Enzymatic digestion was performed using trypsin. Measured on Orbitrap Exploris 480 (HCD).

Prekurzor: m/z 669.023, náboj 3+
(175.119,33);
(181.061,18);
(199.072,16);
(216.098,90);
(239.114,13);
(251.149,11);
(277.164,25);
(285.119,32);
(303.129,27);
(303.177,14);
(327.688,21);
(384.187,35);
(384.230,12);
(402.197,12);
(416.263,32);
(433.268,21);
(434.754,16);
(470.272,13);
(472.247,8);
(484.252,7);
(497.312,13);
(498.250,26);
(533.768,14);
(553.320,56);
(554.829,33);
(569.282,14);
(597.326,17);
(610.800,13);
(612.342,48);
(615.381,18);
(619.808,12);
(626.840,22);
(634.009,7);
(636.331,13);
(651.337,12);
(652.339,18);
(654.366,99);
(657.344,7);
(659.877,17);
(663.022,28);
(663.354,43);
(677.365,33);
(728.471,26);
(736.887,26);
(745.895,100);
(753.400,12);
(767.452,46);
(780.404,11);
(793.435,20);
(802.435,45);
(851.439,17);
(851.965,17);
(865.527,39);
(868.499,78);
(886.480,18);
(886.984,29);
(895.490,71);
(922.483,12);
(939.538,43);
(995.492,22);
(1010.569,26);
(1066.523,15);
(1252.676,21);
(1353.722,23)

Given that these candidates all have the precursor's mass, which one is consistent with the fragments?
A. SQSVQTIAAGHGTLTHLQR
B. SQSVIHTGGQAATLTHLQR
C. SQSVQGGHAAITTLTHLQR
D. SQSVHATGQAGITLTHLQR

B
b and y ions with a match: 20 for A, 32 for B, 19 for C and 19 for D.

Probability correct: 99%
Peak identities: 175.119 (y1); 303.177 (y2); 416.263 (y3); 553.320 (y4); 277.164 (y4(2+)); 654.366 (y5); 327.688 (y5(2+)); 767.452 (y6); 384.230 (y6(2+)); 868.499 (y7); 434.754 (y7(2+)); 939.538 (y8); 470.272 (y8(2+)); 1010.569 (y9); 1252.676 (y12); 626.840 (y12(2+)); 1353.722 (y13); 677.365 (y13(2+)); 745.895 (y14(2+)); 802.435 (y15(2+)); 851.965 (y16(2+)); 895.490 (y17(2+)); 597.326 (y17(3+)); 216.098 (b2); 303.129 (b3); 402.197 (b4); 652.339 (b6); 995.492 (b10); 498.250 (b10(2+)); 1066.523 (b11); 533.768 (b11(2+)); 569.282 (b12(2+)); 619.808 (b13(2+)); 736.887 (y14-H2O(2+)); 793.435 (y15-H2O(2+)); 886.480 (y17-H2O(2+)); 886.984 (y17-NH3(2+)); 199.072 (b2-NH3); 285.119 (b3-H2O); 384.187 (b4-H2O); 610.800 (b13-H2O(2+)); 663.022 (parent-H2O(3+)); 663.354 (parent-NH3(3+)); 239.114 (internal-HT); 251.149 (internal-IH)